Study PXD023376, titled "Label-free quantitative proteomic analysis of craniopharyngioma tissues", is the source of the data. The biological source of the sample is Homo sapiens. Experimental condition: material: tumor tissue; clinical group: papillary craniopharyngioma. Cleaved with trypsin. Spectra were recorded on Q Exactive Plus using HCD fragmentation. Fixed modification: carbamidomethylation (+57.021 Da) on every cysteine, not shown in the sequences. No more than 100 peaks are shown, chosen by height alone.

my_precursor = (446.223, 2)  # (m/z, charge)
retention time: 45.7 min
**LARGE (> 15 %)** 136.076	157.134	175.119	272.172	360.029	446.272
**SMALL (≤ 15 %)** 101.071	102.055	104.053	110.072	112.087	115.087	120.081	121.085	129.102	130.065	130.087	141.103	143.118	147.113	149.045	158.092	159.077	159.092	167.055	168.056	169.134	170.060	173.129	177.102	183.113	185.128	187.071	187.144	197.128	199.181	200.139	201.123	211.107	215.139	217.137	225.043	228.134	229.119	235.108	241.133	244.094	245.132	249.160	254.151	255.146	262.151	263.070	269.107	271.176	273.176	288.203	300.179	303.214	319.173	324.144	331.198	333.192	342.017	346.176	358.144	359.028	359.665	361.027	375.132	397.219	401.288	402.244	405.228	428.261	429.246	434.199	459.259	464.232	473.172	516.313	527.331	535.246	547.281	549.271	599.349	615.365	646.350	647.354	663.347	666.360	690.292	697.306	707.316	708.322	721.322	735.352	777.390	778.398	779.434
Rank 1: ALNEMWK
Certainty: 90%
Elemental formula: C40H62N10O11S
Explained intensity: 16%
Bonds covered: 4 of 6
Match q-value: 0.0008
Peak assignments:
147.11: y1
333.19: y2
464.23: y3
707.32: y5
185.13: b2
129.10: y1-H2O
130.09: y1-NH3
690.29: y5-NH3
157.13: a2
271.18: a3
102.06: imm E
104.05: imm M
159.09: imm W
708.32: y5 13C